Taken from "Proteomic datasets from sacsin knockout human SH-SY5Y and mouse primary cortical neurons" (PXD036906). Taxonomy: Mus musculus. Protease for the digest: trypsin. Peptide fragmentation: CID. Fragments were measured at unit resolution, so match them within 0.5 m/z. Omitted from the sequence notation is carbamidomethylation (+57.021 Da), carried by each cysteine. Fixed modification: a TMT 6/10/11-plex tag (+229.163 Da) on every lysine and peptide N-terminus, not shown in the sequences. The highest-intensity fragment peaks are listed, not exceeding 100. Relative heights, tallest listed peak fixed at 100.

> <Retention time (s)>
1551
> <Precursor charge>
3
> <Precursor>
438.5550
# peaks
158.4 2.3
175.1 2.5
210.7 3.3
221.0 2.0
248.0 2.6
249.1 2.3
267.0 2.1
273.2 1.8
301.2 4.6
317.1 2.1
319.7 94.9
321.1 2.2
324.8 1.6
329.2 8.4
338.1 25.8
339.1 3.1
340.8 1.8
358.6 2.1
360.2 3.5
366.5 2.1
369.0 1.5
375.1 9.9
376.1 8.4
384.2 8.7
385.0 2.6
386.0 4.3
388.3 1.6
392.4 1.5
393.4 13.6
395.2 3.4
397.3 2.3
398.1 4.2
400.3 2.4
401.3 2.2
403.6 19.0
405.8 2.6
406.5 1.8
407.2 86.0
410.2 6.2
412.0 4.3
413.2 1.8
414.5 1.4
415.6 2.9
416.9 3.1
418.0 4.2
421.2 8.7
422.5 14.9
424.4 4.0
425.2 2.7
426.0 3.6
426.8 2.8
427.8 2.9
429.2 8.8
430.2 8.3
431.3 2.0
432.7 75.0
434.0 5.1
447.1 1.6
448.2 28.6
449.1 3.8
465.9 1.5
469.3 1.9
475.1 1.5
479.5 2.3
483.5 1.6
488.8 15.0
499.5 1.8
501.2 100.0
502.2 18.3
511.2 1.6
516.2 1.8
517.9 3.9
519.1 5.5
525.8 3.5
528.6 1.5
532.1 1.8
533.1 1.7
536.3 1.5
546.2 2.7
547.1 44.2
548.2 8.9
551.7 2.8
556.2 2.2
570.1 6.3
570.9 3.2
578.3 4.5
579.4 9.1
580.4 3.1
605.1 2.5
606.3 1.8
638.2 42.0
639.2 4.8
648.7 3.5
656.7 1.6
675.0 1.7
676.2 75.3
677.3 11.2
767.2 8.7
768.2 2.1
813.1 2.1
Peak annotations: 338.1 (y2 +YR), 501.2 (y3 +Y), 638.2 (y4 +H), 319.7 (y4²⁺), 767.2 (y5 +E), 384.2 (y5²⁺), 317.1 (b1 +S), 448.2 (b2 +M), 547.1 (b3 +V), 676.2 (b4 +E), 407.2 (b5²⁺ +H), 488.8 (b6²⁺ +Y), 321.1 (y2-NH3), 375.1 (y5-H2O²⁺), 432.7 (prec-H2O³⁺), 449.1 (b2+i), 502.2 (y3+i), 548.2 (b3+i), 639.2 (y4+i), 677.3 (b4+i), 768.2 (y5+i)
Best hit: SMVEHYYR
P(correct): 0.99
Modifications: only the fixed ones; Formula: C56[13C]4H89N14[15N]O16S; Monoisotopic mass: 1312.6437 Da; Error: -0.4 ppm; Explained intensity: 70%; Cleavages seen: 6 of 7; Protein: Ras-related protein Rab-33A (Rab33a, P97950); Position in protein: 101-108